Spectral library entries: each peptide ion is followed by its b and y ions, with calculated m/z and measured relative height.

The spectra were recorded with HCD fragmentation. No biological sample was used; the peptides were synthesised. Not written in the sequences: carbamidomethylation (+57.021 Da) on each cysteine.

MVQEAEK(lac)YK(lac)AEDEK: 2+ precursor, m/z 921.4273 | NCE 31
147.11 169 y(1)
231.12 482 b(2)
276.16 303 y(2)
359.17 548 b(3)
391.18 492 y(3)
488.22 101 b(4)
520.22 246 y(4)
559.25 204 b(5)
591.26 999 y(5)
642.30 69 y(9)^2
688.30 24 b(6)
791.38 759 y(6)
806.37 55 y(12)^2
855.91 49 y(13)^2
888.41 38 b(7)
954.44 868 y(7)
1154.56 594 y(8)
1283.60 390 y(9)
1354.64 521 y(10)
1483.68 398 y(11)
1710.81 25 y(13)

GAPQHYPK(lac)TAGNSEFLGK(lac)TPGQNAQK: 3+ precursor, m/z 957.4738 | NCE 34
147.11 60 y(1)
226.12 78 b(3)
371.70 64 y(7)^2
460.25 134 y(4)
491.24 44 b(5)
588.31 44 y(5)
645.33 96 y(6)
654.30 179 b(6)
691.33 37 b(13)^2
742.38 999 y(7)
843.43 340 y(8)
951.47 132 b(8)
1043.55 89 y(9)
1052.52 76 b(9)
1100.57 474 y(10)
1123.55 66 b(10)
1213.65 134 y(11)
1294.62 58 b(12)
1360.72 38 y(12)
1489.76 36 y(13)
1510.69 61 b(14)

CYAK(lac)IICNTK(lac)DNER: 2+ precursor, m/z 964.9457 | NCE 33
175.12 604 y(1)
304.16 151 y(2)
418.20 999 y(3)
533.23 393 y(4)
733.35 315 y(5)
834.40 386 y(6)
948.44 806 y(7)

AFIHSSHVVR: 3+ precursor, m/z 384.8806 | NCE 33
175.12 411 y(1)
219.11 162 b(2)
255.66 113 y(4)^2
274.19 129 y(2)
373.26 203 y(3)
411.22 444 y(7)^2
510.31 184 y(4)
597.35 260 y(5)
684.38 999 y(6)

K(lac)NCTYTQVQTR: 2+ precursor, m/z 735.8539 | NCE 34
175.12 217 y(1)
276.17 173 y(2)
315.17 733 b(2)
404.23 385 y(3)
503.29 363 y(4)
631.35 332 y(5)
732.40 836 y(6)
895.46 999 y(7)
996.51 983 y(8)
1195.54 49 b(9)
1270.58 23 y(10)

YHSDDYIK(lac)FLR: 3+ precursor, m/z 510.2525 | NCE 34
175.12 305 y(1)
288.20 154 y(2)
301.13 222 b(2)
318.20 74 y(4)^2
388.16 55 b(3)
435.27 556 y(3)
503.19 37 b(4)
618.22 299 b(5)
635.39 999 y(4)
748.47 110 y(5)
781.28 342 b(6)
894.36 76 b(7)

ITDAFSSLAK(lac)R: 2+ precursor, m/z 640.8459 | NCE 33
175.12 314 y(1)
215.14 208 b(2)
330.17 326 b(3)
375.24 87 y(2)
401.20 99 b(4)
446.27 201 y(3)
559.36 150 y(4)
646.39 338 y(5)
733.42 999 y(6)
880.49 747 y(7)
951.53 375 y(8)
1066.55 907 y(9)
1167.60 356 y(10)

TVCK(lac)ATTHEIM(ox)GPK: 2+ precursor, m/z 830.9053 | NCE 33
147.11 212 y(1)
201.12 554 b(2)
244.17 512 y(2)
301.19 999 y(3)
448.22 294 y(4)
561.27 178 b(4)
690.35 548 y(6)
827.41 304 y(7)
928.46 270 y(8)
1029.50 321 y(9)
1100.54 243 y(10)

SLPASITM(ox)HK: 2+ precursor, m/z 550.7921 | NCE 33
147.11 186 y(1)
201.12 115 b(2)
284.17 76 y(2)
298.18 30 b(3)
366.69 37 y(6)^2
402.21 54 y(7)^2
431.21 34 y(3)
450.73 999 y(8)^2
532.25 176 y(4)
645.34 89 y(5)
732.37 510 y(6)
803.41 285 y(7)
900.46 323 y(8)

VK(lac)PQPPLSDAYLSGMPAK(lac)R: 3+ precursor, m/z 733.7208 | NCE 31
175.12 533 y(1)
272.17 69 y(4)^2
300.19 389 b(2)
311.68 106 b(5)^2
360.21 33 b(6)^2
397.24 11 b(3)
416.75 121 b(7)^2
446.27 209 y(3)
460.27 68 b(8)^2
466.26 136 y(8)^2
517.78 169 b(9)^2
525.30 396 b(4)
543.32 999 y(4)
553.30 205 b(10)^2
622.36 55 b(5)
674.37 92 y(5)
691.37 43 b(12)^2
731.39 581 y(6)
818.42 651 y(7)
828.92 25 b(15)^2
832.49 22 b(7)
837.93 72 y(15)^2
931.50 328 y(8)
1034.55 21 b(9)
1094.57 41 y(9)
1105.59 257 b(10)
1165.60 9 y(10)
1268.65 65 b(11)

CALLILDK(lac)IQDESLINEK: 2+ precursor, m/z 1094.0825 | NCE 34
147.11 999 y(1)
276.16 411 y(2)
390.20 899 y(3)
503.28 796 y(4)
703.40 699 y(6)
832.44 674 y(7)
947.47 676 y(8)
1075.53 806 y(9)
1188.61 592 y(10)
1388.73 984 y(11)
1503.75 414 y(12)
1616.84 824 y(13)
1729.92 453 y(14)

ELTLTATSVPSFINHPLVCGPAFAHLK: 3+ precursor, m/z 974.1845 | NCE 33
147.11 460 y(1)
243.13 244 b(2)
397.26 286 y(3)
468.29 301 y(4)
1000.50 265 y(9)
1003.03 999 y(18)^2
1096.08 378 y(20)^2
1146.60 299 y(21)^2
1182.12 332 y(22)^2
1232.64 261 y(23)^2
1309.71 838 y(12)

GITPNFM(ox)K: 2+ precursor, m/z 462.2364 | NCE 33
147.11 286 y(1)
171.11 999 b(2)
272.16 219 b(3)
278.13 13 y(4)^2
294.15 283 y(2)
326.66 780 y(5)^2
377.18 141 y(6)^2
441.22 355 y(3)
555.26 380 y(4)
652.31 942 y(5)
753.36 395 y(6)